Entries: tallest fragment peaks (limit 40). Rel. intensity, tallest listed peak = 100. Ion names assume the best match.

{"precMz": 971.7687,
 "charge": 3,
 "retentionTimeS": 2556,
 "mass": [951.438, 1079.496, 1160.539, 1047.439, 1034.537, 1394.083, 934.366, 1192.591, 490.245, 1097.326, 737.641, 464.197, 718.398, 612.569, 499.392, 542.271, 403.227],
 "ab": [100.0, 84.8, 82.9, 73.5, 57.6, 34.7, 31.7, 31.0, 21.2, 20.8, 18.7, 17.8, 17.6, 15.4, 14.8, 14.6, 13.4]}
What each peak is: {"403.227": "y3 +EVR", "951.438": "y7", "1079.496": "y8 +Q", "1192.591": "y9 +L", "464.197": "b3 +HYY", "934.366": "b7", "1047.439": "b8 +L", "1160.539": "b9 +I"}
Top hit: HYYPDEELITSDEELQGW[Dioxidation]WSEVR
Probability: 20%
Competing matches: HYYPDEELITSDEELQGWW[Dioxidation]SEVR, 20%; something unlisted, 60%

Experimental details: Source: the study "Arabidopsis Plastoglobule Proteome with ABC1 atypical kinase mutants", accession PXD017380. Derived from Arabidopsis thaliana. Recorded for this sample: strain: Col-0; time: 2.5 weeks growth; medium: soil, 16 hour photoperiod. Proteolysis: trypsin. Measured on Q Exactive.